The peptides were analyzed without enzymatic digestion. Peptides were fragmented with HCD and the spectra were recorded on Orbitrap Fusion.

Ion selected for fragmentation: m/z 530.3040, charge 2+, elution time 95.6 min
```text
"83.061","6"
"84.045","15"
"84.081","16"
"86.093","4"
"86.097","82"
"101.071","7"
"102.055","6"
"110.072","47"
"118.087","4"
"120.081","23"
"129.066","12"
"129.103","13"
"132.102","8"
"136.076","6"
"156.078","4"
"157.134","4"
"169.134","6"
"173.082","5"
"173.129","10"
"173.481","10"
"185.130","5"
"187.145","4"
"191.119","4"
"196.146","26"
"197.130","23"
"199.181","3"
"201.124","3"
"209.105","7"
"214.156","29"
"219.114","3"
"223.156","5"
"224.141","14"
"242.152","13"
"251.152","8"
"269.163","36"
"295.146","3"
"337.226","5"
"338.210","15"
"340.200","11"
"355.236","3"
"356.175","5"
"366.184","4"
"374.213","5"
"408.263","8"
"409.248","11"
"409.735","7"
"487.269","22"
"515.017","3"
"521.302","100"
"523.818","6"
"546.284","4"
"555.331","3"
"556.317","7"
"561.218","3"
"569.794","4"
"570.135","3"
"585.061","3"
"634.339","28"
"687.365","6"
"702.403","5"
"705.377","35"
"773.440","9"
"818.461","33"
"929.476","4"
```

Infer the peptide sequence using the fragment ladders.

Precursor m/z 530.3040 at 2+ works out to 1058.593 Da neutral mass.

y series, read from the C-terminus, starting from water plus a proton (19.018):
y1 132.102: +113.084 = L/I
y2 269.163: +137.061 = H
y3 340.200: +71.037 = A
y4 487.269: +147.069 = F
y5 634.339: +147.070 = F
y6 705.377: +71.038 = A
y7 818.461: +113.084 = L/I
Last y ion to whole peptide (MH+): 241.14 = tentatively L/I + Q, order unknown

With a proton (1.007) as the starting point, the b ladder from the N-terminus reads:
b2 242.152: +241.145 = tentatively L/I + Q, order unknown
b3 355.236: +113.084 = L/I

These singly charged ions give only part of the sequence: <241.145>LAFFAHL. I and L are not distinguished.

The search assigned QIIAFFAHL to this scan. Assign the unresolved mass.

QI weighs 241.143, for the gap of 241.145.
The whole peptide comes to 1058.591 Da, against 1058.593 measured.

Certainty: 0.99
Peaks accounted for:
84.045	Q-17 immonium
86.097	L/I immonium
101.071	a1
110.072	H immonium
120.081	F immonium
132.102	y1
157.134	IA-28 internal
185.130	IA internal
191.119	AF-28 internal
209.105	AH internal
214.156	a2
219.114	AF internal
224.141	b2-18
242.152	b2
251.152	y2-18
269.163	y2
295.146	FF internal
337.226	b3-18
338.210	b3-17
340.200	y3
355.236	b3
356.175	FAH internal
366.184	AFF internal
408.263	b4-18
409.248	b4-17
409.735	y7(2+)
487.269	y4
521.302	precursor-18(2+)
555.331	b5-18
556.317	b5-17
634.339	y5
702.403	b6-18
705.377	y6
773.440	b7-18
818.461	y7